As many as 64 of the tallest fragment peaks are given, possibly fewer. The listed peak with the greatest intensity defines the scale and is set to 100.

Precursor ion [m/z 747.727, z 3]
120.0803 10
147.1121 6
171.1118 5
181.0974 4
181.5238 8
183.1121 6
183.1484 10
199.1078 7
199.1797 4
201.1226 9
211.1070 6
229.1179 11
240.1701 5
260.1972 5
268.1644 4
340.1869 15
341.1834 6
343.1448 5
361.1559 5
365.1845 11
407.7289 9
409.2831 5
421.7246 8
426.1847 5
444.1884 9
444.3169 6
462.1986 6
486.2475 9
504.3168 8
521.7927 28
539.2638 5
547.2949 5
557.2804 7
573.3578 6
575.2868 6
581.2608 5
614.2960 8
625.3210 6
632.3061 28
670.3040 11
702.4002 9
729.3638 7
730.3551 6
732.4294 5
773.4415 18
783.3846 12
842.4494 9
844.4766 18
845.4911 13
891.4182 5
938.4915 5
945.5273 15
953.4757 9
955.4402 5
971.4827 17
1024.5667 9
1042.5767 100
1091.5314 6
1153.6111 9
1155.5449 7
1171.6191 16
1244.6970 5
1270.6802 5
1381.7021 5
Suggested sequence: C[+57.0215]SITLGPIEVEPTAAEEALLK (very strong, 99%)
Molecular formula: C98H165N23O34S
Calculated mass: 2240.1610 Da
Backbone bonds with an ion: 17 of 20
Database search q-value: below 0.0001
Protein match: Tryptophan--tRNA ligase, cytoplasmic (TGME49_288360, A0A125YPR4)
Position in protein: 125-145
Organism: Toxoplasma gondii
Neutral mass: 2240.159 Da
Residues whose order the peaks leave open: C1-I3, A18-L19
Matched peaks: 147.11 -> y1, 171.11 -> internal-LG, 181.10 -> internal-PT-18, 183.11 -> internal-SI-18, 199.11 -> internal-PT, 201.12 -> internal-SI, 211.11 -> internal-EV-18, 229.12 -> internal-EV, 260.20 -> y2, 268.16 -> internal-LGP, 340.19 -> internal-PIE, 341.18 -> internal-PTAA, 343.14 -> b3-18, 361.16 -> b3, 444.19 -> b4-18, 444.32 -> y4, 462.20 -> b4, 521.79 -> y10^2+, 557.28 -> b5-18, 573.36 -> y5, 575.29 -> b5, 614.30 -> b6-18, 632.31 -> b6, 702.40 -> y6, 729.36 -> b7, 773.44 -> y7, 842.45 -> b8, 844.48 -> y8, 945.53 -> y9, 953.48 -> b9-18, 971.48 -> b9, 1024.57 -> y10-18, 1042.58 -> y10, 1153.61 -> y11-18, 1171.62 -> y11, 1270.68 -> y12, 1381.70 -> y13-18

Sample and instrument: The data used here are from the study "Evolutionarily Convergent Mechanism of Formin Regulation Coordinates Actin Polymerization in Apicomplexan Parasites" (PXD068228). The sample was prepared from Toxoplasma gondii ME49. The sample was digested using trypsin. The instrument was Orbitrap Eclipse.